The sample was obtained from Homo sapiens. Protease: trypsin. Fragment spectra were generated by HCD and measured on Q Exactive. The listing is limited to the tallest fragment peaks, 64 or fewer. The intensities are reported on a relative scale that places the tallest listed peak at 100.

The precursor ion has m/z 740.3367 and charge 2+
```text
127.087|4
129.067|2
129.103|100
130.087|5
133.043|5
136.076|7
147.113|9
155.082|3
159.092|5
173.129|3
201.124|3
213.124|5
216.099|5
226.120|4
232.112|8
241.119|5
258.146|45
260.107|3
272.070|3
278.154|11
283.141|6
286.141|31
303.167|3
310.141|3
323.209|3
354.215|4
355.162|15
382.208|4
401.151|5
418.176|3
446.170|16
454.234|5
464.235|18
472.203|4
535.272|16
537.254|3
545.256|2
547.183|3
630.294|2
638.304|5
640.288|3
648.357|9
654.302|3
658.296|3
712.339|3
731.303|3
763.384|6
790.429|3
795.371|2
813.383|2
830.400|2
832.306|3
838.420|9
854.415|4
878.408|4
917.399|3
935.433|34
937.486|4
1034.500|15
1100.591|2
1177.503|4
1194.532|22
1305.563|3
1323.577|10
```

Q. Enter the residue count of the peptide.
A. Its length is 12 residues.

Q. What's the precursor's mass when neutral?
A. In daltons, 1478.659, from (m/z − 1.00728) × 2.

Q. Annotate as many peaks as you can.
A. 129.103 [a1+]; 130.087 [y1-NH3+]; 133.043 [immonium C(cam)]; 147.113 [y1+]; 159.092 [immonium W]; 232.112 [int. C(cam)V-CO]; 258.146 [a2+]; 260.107 [int. C(cam)V]; 278.154 [y2+]; 286.141 [b2+]; 418.176 [a3+]; 446.170 [b3+]; 464.235 [y3+]; 535.272 [y4+]; 648.357 [y5+]; 763.384 [y6+]; 878.408 [y7+]; 935.433 [y8+]; 1034.500 [y9+]; 1177.503 [y10-NH3+]; 1194.532 [y10+]; 1305.563 [y11-H2O+]; 1323.577 [y11+]

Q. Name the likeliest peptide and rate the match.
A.
1) (cam)-VEC(cam)VGDDIAWMK 85%

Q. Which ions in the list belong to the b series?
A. b2 and b3.

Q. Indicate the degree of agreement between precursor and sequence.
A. The expected m/z is 740.3340, making the error +3.7 ppm.